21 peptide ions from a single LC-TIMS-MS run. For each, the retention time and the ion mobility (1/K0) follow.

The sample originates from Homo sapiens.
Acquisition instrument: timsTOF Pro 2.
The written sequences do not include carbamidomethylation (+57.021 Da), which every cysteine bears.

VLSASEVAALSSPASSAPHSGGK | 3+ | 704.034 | 58.4 min | 1.025
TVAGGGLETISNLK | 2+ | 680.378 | 61.3 min | 1.009
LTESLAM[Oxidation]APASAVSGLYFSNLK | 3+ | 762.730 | 88.2 min | 1.065
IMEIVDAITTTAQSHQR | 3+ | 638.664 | 73.1 min | 0.938
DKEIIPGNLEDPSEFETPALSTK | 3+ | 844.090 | 80.0 min | 0.980
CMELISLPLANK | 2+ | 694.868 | 82.5 min | 0.981
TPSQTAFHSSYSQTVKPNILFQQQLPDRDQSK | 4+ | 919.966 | 64.2 min | 1.138
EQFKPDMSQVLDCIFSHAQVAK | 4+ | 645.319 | 92.5 min | 0.916
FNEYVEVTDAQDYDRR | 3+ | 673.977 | 57.4 min | 0.916
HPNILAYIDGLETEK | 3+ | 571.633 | 81.3 min | 0.885
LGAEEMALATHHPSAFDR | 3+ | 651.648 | 57.1 min | 0.974
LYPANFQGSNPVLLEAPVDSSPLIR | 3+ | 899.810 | 93.4 min | 1.018
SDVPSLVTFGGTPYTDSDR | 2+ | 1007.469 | 78.3 min | 1.190
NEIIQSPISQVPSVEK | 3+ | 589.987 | 69.3 min | 0.871
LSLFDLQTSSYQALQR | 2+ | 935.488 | 87.1 min | 1.159
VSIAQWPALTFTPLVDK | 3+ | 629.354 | 100.3 min | 0.906
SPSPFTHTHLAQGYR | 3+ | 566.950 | 40.4 min | 0.878
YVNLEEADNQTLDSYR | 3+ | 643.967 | 63.9 min | 0.896
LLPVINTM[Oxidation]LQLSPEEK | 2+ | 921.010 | 82.6 min | 1.162
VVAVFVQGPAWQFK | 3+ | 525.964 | 84.8 min | 0.875
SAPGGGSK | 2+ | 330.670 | 7.5 min | 0.685